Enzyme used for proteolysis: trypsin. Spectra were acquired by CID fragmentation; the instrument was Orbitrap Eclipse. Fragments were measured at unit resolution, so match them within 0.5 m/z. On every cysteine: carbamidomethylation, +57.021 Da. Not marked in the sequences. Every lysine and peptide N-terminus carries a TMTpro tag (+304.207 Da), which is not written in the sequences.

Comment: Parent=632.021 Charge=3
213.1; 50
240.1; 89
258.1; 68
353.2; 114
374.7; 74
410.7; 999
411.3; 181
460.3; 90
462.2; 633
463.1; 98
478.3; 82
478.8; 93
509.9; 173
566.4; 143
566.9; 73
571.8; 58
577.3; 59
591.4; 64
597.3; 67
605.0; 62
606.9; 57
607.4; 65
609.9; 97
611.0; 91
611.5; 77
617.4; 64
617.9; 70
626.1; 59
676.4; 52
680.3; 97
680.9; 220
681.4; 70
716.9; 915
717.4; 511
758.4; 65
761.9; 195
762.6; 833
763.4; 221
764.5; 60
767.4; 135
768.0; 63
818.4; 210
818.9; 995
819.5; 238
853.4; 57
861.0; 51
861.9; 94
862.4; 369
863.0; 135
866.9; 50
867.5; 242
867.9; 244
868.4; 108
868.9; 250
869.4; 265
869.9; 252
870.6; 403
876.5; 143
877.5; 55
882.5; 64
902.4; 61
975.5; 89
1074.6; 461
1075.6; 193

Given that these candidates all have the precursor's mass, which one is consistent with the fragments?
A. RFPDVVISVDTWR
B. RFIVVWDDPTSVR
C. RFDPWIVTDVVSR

Selected: A, RFPDVVISVDTWR. Matching b and y ions: 16 for A, 9 for B and 7 for C.

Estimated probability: 0.99
Matched peaks: 353.2 is b3++, 410.7 is b4++, 460.3 is b5++, 462.2 is y3+, 463.1 is y3+ 13C, 509.9 is b6++, 566.4 is b7++, 577.3 is y4+, 591.4 is b2-NH3+, 609.9 is b8++, 676.4 is y5+, 716.9 is b10++, 758.4 is b11-H2O++, 767.4 is b11++, 876.5 is y7+, 877.5 is y7+ 13C, 902.4 is b5-NH3+, 975.5 is y8+, 1074.6 is y9+, 1075.6 is y9+ 13C